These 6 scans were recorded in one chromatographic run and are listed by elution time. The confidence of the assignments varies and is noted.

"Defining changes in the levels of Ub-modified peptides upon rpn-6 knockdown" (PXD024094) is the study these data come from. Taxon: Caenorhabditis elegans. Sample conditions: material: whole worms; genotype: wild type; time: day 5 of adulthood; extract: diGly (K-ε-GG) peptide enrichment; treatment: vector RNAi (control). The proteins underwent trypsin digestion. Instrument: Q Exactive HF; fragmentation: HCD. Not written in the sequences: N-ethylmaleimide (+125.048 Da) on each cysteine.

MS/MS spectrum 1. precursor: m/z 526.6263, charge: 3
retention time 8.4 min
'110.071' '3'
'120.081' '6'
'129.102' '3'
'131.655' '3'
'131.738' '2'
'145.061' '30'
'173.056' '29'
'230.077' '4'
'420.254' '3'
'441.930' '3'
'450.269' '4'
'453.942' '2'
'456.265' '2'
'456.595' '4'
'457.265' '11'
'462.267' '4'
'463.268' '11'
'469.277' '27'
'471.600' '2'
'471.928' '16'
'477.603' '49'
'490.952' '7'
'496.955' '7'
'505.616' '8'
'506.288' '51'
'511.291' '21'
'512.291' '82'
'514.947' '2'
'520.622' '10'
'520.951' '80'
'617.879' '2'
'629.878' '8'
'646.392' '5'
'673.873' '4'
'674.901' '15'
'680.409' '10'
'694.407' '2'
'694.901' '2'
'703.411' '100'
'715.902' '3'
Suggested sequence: no reliable match

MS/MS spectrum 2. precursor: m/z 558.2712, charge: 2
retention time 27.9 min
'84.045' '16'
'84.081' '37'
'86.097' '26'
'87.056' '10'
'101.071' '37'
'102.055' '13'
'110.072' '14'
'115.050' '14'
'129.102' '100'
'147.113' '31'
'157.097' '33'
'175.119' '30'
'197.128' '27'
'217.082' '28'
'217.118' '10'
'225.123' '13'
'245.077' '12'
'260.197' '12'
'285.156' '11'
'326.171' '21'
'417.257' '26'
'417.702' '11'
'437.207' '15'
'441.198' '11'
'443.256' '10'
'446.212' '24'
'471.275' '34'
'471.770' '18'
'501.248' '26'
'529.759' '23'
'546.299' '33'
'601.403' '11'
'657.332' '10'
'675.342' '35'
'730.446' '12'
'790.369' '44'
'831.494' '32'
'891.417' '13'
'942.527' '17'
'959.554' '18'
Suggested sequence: (pyro)-QLTDEEK(gg)R
Confidence: 95%
Lower-ranked matches: none close
Chemical formula: C45H74N14O19
Intensity explained: 43%
Residues whose order the peaks leave open: Q1-L2
Annotation: 84.045 a_1+, 86.097 immonium L/I, 101.071 immonium Q, 102.055 immonium E, 175.119 y_1+, 197.128 a_2+, 225.123 b_2+, 326.171 b_3+, 417.257 y_2+, 437.207 y_6-H2O++, 441.198 b_4+, 446.212 y_6++, 546.299 y_3+, 657.332 y_4-H2O+, 675.342 y_4+, 790.369 y_5+, 891.417 y_6+

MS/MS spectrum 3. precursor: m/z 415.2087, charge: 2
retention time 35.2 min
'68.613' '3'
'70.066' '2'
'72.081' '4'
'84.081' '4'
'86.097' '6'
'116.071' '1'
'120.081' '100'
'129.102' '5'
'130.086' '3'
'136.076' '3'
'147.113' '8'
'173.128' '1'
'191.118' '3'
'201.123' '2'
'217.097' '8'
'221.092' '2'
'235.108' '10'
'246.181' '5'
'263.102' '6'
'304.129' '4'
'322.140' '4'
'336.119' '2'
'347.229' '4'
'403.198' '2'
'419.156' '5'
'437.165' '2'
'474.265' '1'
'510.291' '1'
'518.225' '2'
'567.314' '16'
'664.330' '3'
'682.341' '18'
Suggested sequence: FDGYTVK
Confidence: 95%
Lower-ranked matches: none close
Chemical formula: C39H56N8O12
Intensity explained: 86%
Residues whose order the peaks leave open: none
Annotation: 72.081 immonium V, 84.081 immonium K-NH3, 120.081 immonium F, 129.102 y_1-H2O+, 130.086 y_1-NH3+, 136.076 immonium Y, 147.113 y_1+, 173.128 internal TV-CO, 201.123 internal TV, 221.092 internal GY, 235.108 a_2+, 246.181 y_2+, 263.102 b_2+, 304.129 internal GYT-H2O, 322.140 internal GYT, 336.119 internal DGY, 347.229 y_3+, 437.165 internal DGYT, 510.291 y_4+, 567.314 y_5+, 664.330 y_6-H2O+, 682.341 y_6+

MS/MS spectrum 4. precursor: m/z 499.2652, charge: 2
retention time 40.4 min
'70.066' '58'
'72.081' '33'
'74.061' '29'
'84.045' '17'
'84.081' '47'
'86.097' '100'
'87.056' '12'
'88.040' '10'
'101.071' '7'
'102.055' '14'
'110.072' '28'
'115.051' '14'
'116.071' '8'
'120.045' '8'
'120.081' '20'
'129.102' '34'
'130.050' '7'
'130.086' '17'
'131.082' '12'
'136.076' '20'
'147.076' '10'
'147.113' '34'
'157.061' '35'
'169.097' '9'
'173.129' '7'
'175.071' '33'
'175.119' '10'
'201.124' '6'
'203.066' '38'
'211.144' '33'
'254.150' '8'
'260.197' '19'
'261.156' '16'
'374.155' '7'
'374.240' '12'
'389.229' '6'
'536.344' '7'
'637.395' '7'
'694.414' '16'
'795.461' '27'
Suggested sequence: SDTGTYIIK
Confidence: 95%
Lower-ranked matches: none close
Chemical formula: C44H72N10O16
Intensity explained: 53%
Residues whose order the peaks leave open: S1-D2, Y6-I7
Annotation: 74.061 immonium T, 84.081 immonium K-NH3, 86.097 immonium L/I, 88.040 immonium D, 129.102 y_1-H2O+, 130.086 y_1-NH3+, 136.076 immonium Y, 147.113 y_1+, 175.071 a_2+, 203.066 b_2+, 260.197 y_2+, 389.229 y_7-H2O++, 536.344 y_4+, 637.395 y_5+, 694.414 y_6+, 795.461 y_7+

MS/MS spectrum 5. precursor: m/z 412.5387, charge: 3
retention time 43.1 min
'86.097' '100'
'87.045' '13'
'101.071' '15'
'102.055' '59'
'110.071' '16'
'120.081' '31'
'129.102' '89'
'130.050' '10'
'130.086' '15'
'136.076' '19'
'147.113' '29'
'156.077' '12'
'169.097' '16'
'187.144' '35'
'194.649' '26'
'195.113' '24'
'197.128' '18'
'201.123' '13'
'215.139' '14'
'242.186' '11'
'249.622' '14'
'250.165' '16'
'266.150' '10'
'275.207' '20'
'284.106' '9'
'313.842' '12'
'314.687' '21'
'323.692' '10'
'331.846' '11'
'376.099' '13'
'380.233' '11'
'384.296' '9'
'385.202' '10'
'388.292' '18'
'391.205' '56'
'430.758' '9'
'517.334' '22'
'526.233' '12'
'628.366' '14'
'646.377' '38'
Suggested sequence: M(ox)CTIEELKK
Confidence: 99%
Lower-ranked matches: none close
Chemical formula: C52H90N12O18S2
Intensity explained: 73%
Residues whose order the peaks leave open: M1-C2
Annotation: 86.097 immonium L/I, 102.055 immonium E, 129.102 y_1-H2O+, 130.086 y_1-NH3+, 147.113 y_1+, 187.144 internal TI-CO, 194.649 y_3++, 197.128 internal TI-H2O, 215.139 internal TI, 242.186 internal LK, 250.165 y_4-H2O++, 275.207 y_2+, 314.687 y_5-H2O++, 323.692 y_5++, 376.099 b_2+, 380.233 y_6++, 388.292 y_3+, 391.205 prec-CH4SO+++, 430.758 y_7++, 517.334 y_4+, 526.233 b_4-CH4SO+, 628.366 y_5-H2O+, 646.377 y_5+

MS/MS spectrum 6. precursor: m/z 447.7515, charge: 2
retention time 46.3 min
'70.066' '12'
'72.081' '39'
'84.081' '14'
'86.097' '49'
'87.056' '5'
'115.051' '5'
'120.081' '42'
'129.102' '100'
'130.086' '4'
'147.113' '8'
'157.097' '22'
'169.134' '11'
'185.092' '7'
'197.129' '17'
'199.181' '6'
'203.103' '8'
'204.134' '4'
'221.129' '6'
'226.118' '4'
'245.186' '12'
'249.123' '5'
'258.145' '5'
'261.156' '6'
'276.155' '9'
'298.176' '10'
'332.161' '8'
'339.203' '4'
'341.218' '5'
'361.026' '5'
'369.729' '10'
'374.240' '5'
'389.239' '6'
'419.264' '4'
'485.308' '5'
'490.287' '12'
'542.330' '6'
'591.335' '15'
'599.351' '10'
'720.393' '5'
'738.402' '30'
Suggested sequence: no reliable match